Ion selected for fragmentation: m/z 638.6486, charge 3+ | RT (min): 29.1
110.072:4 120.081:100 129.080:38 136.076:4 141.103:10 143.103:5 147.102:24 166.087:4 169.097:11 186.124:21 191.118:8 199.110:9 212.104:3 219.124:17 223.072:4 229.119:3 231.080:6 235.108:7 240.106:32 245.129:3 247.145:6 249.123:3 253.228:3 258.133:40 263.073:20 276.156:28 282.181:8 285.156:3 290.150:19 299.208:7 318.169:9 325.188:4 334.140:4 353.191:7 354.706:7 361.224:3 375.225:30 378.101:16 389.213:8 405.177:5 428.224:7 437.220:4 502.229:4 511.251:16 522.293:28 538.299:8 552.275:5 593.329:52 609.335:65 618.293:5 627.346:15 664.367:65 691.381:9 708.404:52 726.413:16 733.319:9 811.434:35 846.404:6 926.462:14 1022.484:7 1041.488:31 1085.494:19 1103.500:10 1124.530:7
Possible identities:
  [Carbamidomethyl]-EQLKAVM[Oxidation]DDFAAFVEK (prob. 55%)
  EQLK[Carbamidomethyl]AVM[Oxidation]DDFAAFVEK (prob. 15%)
  E[Carbamidomethyl]QLKAVM[Oxidation]DDFAAFVEK (prob. 5%)
Same sequence; the site is what is uncertain.
Precursor neutral mass: 1912.924 Da
Annotated peaks (first sequence): {"120.081": "imm F", "229.119": "VE internal", "247.145": "FV internal", "276.156": "y2", "290.150": "FAA internal", "299.208": "KAV internal", "334.140": "DFA internal", "354.706": "b6-H2O++", "375.225": "y3", "405.177": "DFAA internal", "428.224": "b7-H2O++", "437.220": "FAAF internal", "522.293": "y4", "538.299": "b4-H2O", "593.329": "y5", "609.335": "b5-H2O", "627.346": "b5", "664.367": "y6", "708.404": "b6-H2O", "726.413": "b6", "811.434": "y7", "926.462": "y8", "1041.488": "y9", "1085.494": "b9-H2O", "1103.500": "b9", "1124.530": "y10-CH4SO"}

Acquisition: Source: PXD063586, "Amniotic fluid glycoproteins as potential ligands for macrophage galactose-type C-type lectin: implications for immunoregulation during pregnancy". The biological material was derived from Homo sapiens. Conditions of this sample: material: amniotic fluid. Proteins were cut into peptides with trypsin. The instrument used was Orbitrap Exploris 480.